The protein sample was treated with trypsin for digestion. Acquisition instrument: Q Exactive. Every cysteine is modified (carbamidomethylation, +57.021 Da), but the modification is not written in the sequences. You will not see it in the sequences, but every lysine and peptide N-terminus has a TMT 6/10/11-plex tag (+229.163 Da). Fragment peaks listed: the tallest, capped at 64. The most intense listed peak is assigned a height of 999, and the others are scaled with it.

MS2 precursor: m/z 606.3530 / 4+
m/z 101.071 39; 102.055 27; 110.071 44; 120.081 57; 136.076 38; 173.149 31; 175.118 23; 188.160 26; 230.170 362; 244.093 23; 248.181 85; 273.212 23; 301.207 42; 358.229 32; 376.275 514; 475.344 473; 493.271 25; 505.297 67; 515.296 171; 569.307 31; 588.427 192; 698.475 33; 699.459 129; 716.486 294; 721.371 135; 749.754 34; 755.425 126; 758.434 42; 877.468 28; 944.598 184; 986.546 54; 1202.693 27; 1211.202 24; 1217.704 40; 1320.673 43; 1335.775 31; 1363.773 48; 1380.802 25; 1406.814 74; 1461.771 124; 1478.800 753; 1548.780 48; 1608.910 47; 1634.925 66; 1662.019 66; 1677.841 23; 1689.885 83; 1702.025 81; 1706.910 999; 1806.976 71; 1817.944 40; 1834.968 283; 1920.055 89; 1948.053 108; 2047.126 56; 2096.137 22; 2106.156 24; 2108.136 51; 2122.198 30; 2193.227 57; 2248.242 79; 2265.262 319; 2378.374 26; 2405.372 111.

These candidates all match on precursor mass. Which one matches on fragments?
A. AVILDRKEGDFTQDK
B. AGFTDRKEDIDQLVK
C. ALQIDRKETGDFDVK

AGFTDRKEDIDQLVK (B). b and y ions that find a matching peak: 4 for A, 18 for B and 6 for C.

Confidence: 0.99
Fragment annotation:
mz,ion
376.28,y1
475.34,y2
588.43,y3
716.49,y4
944.60,y6
1702.03,y10
2122.20,y14
301.21,b1
358.23,b2
505.30,b3
721.37,b5
877.47,b6
1363.77,b8
1478.80,b9
1706.91,b11
1834.97,b12
1948.05,b13
2047.13,b14
698.48,y4-H2O
699.46,y4-NH3
1217.70,b7-NH3
1461.77,b9-NH3
1689.89,b11-NH3
1817.94,b12-NH3
273.21,a1
1335.78,a8
1806.98,a12
1920.06,a13
244.09,internal-DQ
758.43,internal-DRKE
101.07,immonium Q
102.06,immonium E
120.08,immonium F
230.17,cleaved tag